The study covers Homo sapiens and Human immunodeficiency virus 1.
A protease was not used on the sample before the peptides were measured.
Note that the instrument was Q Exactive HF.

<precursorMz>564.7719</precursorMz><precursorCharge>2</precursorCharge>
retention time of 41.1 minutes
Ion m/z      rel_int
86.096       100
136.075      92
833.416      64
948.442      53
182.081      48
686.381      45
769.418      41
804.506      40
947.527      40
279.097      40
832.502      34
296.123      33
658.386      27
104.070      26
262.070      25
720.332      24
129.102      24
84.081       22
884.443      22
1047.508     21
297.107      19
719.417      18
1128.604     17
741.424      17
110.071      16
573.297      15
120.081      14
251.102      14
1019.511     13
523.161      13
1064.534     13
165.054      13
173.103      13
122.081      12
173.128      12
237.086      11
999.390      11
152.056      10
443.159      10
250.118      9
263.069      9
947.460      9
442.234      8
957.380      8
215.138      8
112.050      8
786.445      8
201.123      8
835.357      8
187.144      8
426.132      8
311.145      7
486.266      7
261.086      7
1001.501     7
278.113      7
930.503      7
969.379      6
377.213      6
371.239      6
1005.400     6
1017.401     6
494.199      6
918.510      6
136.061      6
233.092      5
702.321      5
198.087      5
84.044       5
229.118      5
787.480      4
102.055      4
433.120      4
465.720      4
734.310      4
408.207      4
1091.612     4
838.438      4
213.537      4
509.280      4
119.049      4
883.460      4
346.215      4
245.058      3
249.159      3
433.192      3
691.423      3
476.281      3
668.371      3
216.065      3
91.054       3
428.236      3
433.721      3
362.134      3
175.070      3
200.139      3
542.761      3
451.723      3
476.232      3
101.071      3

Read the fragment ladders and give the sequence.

Precursor neutral mass is 1127.529 Da (m/z 564.7719, charge state 2+).

y ladder, starting at 19.018 for water plus a proton, read from the C-terminus:
y1 182.081: +163.063 = Y
y2 296.123: +114.042 = N
y3 443.159: +147.036 = M(+15.99)
Going from the last y ion to the whole peptide (MH+): 685.38 = an unresolved gap

b series, reading in from the N-terminus, initial value a proton (1.007):
b2 215.138: +214.131 = a mass that would fit L/I + T
b3 371.239: +156.101 = R
b4 486.266: +115.027 = D
b5 573.297: +87.031 = S
b6 686.381: +113.084 = L/I
b7 833.416: +147.035 = M(+15.99)
b8 947.460: +114.044 = N
Last b ion to whole peptide (MH+, less water): 163.07 = Y

The steps fix (214.131 Da)RDSLM(ox)NY, where a mass stands for residues that they leave open. Each L may be isoleucine.

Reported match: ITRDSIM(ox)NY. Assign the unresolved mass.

IT weighs 214.132, for the gap of 214.131.
Total: 1127.528 Da calculated, 1127.529 Da from the precursor.

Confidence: firm
Fragment annotation:
86.096 → imm L/I
136.075 → imm Y
182.081 → y1
187.144 → a2
215.138 → b2
278.113 → y2-H2O
279.097 → y2-NH3
296.123 → y2
371.239 → b3
408.207 → b7-H2O^2+
426.132 → y3-NH3
443.159 → y3
465.720 → b8-NH3^2+
486.266 → b4
573.297 → b5
658.386 → a6
668.371 → b6-H2O
686.381 → b6
769.418 → b7-CH4SO
833.416 → b7
883.460 → b8-CH4SO
947.460 → b8